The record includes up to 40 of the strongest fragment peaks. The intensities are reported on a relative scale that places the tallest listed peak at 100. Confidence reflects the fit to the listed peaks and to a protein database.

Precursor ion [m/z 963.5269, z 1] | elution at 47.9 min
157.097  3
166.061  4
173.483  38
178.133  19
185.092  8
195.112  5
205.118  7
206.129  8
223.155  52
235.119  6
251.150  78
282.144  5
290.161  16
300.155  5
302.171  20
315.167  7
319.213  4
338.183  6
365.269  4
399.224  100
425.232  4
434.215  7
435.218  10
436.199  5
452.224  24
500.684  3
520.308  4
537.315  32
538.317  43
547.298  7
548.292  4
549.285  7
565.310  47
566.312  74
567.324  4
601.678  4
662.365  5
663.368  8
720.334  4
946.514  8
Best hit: HLSNIPPSV [near certain, 99%]
Calculated mass: 962.5185 Da | Explained intensity: 59% | Backbone bonds with an ion: 6 of 8 | Precursor neutral mass: 962.520 Da
Assigned peaks:
int(PS-CO): 157.097
int(PS): 185.092
int(PP): 195.112
y2: 205.118
a2: 223.155
b2: 251.150
int(PPS): 282.144
y3: 302.171
int(LSN): 315.167
b3: 338.183
y4: 399.224
b4-H2O: 434.215
b4: 452.224
a5: 537.315
b5-H2O: 547.298
b5: 565.310
b6: 662.365

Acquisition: Organism(s): Homo sapiens. Recorded for this sample: run type: fraction series; strain: SK-N-MC expressing HLA-A*02:01; material: cells; health: Ewing sarcoma; treatment: interferon gamma; dose: 100 IU/mL; time: 24 h; extract: HLA class I peptides (bb7.2 immunoprecipitation); fraction: 4. Take into account that no protease digestion was applied to these peptides. Instrument: Orbitrap Fusion; fragmentation: HCD.